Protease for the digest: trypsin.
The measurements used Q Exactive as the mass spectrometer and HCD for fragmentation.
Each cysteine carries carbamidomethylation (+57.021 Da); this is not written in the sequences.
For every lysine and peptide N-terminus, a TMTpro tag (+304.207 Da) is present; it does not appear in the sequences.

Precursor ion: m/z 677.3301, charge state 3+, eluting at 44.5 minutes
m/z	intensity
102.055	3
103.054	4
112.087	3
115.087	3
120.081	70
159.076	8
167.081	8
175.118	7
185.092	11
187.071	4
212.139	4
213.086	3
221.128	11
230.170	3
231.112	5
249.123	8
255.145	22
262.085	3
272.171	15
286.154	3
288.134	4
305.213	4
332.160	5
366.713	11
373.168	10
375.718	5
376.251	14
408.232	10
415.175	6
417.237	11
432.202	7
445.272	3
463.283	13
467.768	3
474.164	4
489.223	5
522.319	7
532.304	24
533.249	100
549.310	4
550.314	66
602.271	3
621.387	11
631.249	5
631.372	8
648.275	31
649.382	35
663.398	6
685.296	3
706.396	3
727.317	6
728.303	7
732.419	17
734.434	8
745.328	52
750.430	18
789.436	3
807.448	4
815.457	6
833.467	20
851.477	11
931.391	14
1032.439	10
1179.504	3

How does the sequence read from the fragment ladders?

The precursor, m/z 677.3301 with charge state 3+, has neutral mass 2028.968 Da.

We read the y series from the C-terminus, starting from water plus a proton (19.018):
y1 175.118: +156.100 = R
y2 272.171: +97.053 = P
y3 432.202: +160.031 = C(+57.02)
y4 533.249: +101.047 = T
y5 648.275: +115.026 = tentatively D
y6 745.328: +97.053 = P
y(n) 931.391: +186.063 = a gap that could be W, or A + D, or E + G
y(n) 1032.439: +101.048 = T
y(n) 1179.504: +147.065 = F
Delta mass, final y ion to intact peptide (MH+): 850.47 = a gap (residues unknown)

Here is the b series, read from the N-terminus and starting from a proton (1.007):
b1 376.251: +375.244 = A with the terminal +304.21
b2 463.283: +87.032 = S
b3 550.314: +87.031 = S
b4 649.382: +99.068 = V
b5 750.430: +101.048 = T
b6 851.477: +101.047 = T

Sequence with mass gaps: ASSVTTFT[gap 186.063]P[gap 115.026]TCPR.

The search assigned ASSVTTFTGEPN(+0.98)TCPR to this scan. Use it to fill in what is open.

GE accounts for the 186.063 gap (calc. 186.064).
N(+0.98) accounts for the 115.026 gap (calc. 115.027).
Total: 2028.975 Da calculated, 2028.968 Da from the precursor.

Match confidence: 0.99
Ion assignments: {"533.249": "y4", "120.081": "imm. F", "550.314": "b3", "745.328": "y6", "649.382": "b4", "648.275": "y5", "532.304": "b3-H2O", "255.145": "y2-NH3", "833.467": "b6-H2O", "750.430": "b5", "732.419": "b5-H2O", "272.171": "y2", "376.251": "b1", "931.391": "y8", "463.283": "b2", "185.092": "internal-PN(+0.98)-CO", "621.387": "a4", "851.477": "b6", "221.128": "internal-TF-CO", "373.168": "y6++", "1032.439": "y9", "159.076": "internal-TG", "249.123": "internal-TF", "631.372": "b4-H2O", "432.202": "y3", "522.319": "a3", "728.303": "y6-NH3", "175.118": "y1", "727.317": "y6-H2O", "415.175": "y3-NH3", "631.249": "y5-NH3", "231.112": "internal-TF-H2O", "187.071": "internal-GE", "305.213": "whole tag", "474.164": "internal-PN(+0.98)TC", "102.055": "imm. E", "213.086": "internal-PN(+0.98)", "112.087": "imm. R-NH3", "1179.504": "y10", "262.085": "internal-TC", "445.272": "b2-H2O"}